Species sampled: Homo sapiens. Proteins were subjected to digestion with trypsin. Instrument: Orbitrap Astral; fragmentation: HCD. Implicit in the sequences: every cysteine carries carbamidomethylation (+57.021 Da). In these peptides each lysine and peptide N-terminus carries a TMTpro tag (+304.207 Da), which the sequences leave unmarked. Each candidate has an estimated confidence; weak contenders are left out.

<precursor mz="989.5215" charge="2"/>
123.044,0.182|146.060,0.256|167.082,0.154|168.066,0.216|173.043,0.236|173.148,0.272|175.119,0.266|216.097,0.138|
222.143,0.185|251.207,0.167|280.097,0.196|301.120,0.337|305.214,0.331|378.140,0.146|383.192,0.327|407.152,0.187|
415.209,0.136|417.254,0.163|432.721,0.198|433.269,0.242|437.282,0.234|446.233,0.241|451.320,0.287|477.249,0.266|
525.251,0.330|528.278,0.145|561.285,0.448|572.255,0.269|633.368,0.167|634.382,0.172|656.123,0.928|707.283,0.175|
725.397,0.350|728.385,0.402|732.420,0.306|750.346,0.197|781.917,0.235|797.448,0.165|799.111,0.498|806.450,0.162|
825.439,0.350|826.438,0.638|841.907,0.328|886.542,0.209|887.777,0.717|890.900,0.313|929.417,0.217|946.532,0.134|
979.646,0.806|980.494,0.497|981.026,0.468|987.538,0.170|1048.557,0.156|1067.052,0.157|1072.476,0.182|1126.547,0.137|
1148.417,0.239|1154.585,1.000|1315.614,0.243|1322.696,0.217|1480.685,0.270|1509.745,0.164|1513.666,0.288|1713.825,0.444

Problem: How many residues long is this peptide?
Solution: It has 11 residues.

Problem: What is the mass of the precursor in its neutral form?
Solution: 1977.028 Da, where the mass equals 2 times (m/z − 1.00728).

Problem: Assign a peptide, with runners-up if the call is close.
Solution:
#1 QAEVQMYVCNK, probability 99%

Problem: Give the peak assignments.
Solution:
451.320,y1
725.397,y3
987.538,y5
433.269,b1
732.420,b4
1154.585,b7
806.450,y4-H2O
1509.745,b10-H2O
981.026,precursor-NH3 2+
305.214,intact tag

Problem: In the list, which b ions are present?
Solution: b1, b4 and b7.

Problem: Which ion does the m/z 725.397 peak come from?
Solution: Ion: y3. m/z: 725.397. Corresponds to the last 3 residues (CNK), charge 1+.

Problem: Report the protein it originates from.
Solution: Procollagen galactosyltransferase 1 (COLGALT1, Q8NBJ5), residues 275 to 285.